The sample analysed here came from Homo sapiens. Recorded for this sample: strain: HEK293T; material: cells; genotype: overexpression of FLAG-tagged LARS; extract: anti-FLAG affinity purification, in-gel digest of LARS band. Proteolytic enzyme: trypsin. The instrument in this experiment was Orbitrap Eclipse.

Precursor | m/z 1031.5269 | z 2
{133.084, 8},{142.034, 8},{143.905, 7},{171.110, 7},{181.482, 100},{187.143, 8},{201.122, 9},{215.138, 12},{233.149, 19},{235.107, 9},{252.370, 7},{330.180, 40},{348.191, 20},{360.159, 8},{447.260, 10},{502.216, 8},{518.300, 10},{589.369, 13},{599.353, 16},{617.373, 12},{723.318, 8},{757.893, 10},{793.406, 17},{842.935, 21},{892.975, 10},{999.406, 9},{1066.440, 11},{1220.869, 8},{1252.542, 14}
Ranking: {"FSLVGIGGQDLNDGNQTLTL": 0.90}
Modifications: none
Formula: C89H144N24O32
Monoisotopic mass: 2061.0378 Da
Explained intensity: 29%
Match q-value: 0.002
From protein: Plastin-3 (PLS3, P13797)
Neutral mass: 2061.039 Da
Order taken from the database: F1-S2, G5-L18, T19-L20
Peak assignments: 215.138 (y2-H2O), 233.149 (y2), 235.107 (b2), 330.180 (b3-H2O), 348.191 (b3), 447.260 (b4), 599.353 (b6-H2O)